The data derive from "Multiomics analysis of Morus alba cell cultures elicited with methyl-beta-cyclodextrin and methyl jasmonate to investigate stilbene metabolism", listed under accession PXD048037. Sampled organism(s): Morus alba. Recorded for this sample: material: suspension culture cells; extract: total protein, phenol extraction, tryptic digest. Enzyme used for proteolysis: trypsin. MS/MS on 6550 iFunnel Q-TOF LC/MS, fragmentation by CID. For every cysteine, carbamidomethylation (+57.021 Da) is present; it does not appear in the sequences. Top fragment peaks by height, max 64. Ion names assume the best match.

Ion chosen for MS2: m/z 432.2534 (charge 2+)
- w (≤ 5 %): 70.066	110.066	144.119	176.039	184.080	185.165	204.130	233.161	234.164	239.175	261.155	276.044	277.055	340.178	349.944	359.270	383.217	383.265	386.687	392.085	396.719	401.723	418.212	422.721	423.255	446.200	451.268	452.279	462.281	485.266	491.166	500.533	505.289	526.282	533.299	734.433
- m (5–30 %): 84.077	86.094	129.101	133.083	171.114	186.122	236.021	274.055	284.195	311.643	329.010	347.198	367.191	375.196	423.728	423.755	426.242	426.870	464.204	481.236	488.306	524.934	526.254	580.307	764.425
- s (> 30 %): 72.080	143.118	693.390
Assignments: 72.080 -> imm(V), 143.118 -> a2, 693.390 -> y6, 764.425 -> y7, 171.114 -> b2, 580.307 -> y5, 347.198 -> y6++, 129.101 -> y1-H2O, 86.094 -> imm(L/I), 481.236 -> y4, 464.204 -> y4-NH3, 186.122 -> y2-H2O, 284.195 -> b3, 367.191 -> y3, 204.130 -> y2, 383.265 -> b4
Possible sequences: {"VALVNYGK": "near certain, 99%"}
Elemental formula: C40H66N10O11
Theoretical neutral mass: 862.4913 Da
Matched intensity: 60%
Bonds covered: 6 of 7
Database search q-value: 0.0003
Protein match: 60S ribosomal protein L14-2 (L484_005925, W9RES9)
Position in protein: 12-19
Residues whose order the peaks leave open: G7-K8